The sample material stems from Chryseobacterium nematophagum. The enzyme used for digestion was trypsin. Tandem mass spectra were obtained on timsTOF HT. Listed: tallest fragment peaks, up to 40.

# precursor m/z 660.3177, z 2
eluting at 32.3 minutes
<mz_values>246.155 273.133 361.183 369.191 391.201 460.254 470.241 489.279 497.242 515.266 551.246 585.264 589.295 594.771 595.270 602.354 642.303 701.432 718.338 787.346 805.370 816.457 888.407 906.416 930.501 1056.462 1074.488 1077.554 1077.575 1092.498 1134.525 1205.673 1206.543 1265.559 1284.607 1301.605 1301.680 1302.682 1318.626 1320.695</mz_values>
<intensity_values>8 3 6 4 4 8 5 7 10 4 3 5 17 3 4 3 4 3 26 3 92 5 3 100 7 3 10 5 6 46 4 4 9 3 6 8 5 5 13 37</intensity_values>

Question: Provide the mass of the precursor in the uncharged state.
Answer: Evaluating 2 × (m/z − 1.00728) gives 1318.621 Da.

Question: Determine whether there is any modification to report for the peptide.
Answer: No, nothing to report.

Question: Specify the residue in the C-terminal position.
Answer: R (arginine).

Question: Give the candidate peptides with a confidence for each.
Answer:
- LNWTSEEVDAR (confident)

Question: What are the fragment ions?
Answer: 246.155 (y2+), 361.183 (y3+), 460.254 (y4+), 589.295 (y5+), 718.338 (y6+), 805.370 (y7+), 906.416 (y8+), 1092.498 (y9+), 1206.543 (y10+), 515.266 (b4+), 1074.488 (b9+), 888.407 (y8-H2O+), 594.771 (y10-H2O++), 595.270 (y10-NH3++), 585.264 (b5-NH3+), 1056.462 (b9-H2O+)
Probable second peptide in the scan: DKFNDVILNSR/2 at m/z 660.85, with 391.201 (b3+), 489.279 (y4+), 701.432 (y6+), 816.457 (y7+), 930.501 (y8+), 1077.575 (y9+), 1205.673 (y10+)